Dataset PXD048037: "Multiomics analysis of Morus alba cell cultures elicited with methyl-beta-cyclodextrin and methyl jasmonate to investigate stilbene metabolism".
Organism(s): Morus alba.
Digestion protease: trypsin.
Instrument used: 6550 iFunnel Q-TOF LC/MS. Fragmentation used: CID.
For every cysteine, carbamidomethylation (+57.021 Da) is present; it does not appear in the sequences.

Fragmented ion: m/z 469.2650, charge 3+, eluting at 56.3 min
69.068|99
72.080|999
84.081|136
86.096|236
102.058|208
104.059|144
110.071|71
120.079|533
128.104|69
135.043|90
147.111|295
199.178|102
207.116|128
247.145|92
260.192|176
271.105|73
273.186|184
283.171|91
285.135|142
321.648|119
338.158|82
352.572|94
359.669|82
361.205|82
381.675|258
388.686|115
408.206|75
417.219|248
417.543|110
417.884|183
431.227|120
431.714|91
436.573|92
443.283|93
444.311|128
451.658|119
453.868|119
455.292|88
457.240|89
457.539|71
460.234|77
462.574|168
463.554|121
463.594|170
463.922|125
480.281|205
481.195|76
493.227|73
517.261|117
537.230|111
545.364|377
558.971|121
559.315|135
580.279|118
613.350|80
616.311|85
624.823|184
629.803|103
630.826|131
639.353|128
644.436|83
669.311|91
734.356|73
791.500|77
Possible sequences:
1. KFHSDFVTAIIK: 99%
Formula: C67H104N16O17
Calculated monoisotopic mass: 1404.7765 Da
Share of listed intensity explained: 48%
Bond coverage: 9 of 11
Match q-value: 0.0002
Measured neutral mass: 1404.773 Da
Residues the ladder does not order: F2-H3, S4-D5
Labelled peaks: {"72.080": "imm V", "84.081": "imm K-NH3", "86.096": "imm L/I", "110.071": "imm H", "120.079": "imm F", "147.111": "y1", "207.116": "b3++", "247.145": "int(FV)", "260.192": "y2", "273.186": "y5++", "285.135": "int(FH)", "381.675": "b6++", "444.311": "y4", "463.594": "p-NH3+++", "517.261": "b9++", "545.364": "y5", "630.826": "y11-NH3++", "639.353": "y11++", "644.436": "y6", "791.500": "y7"}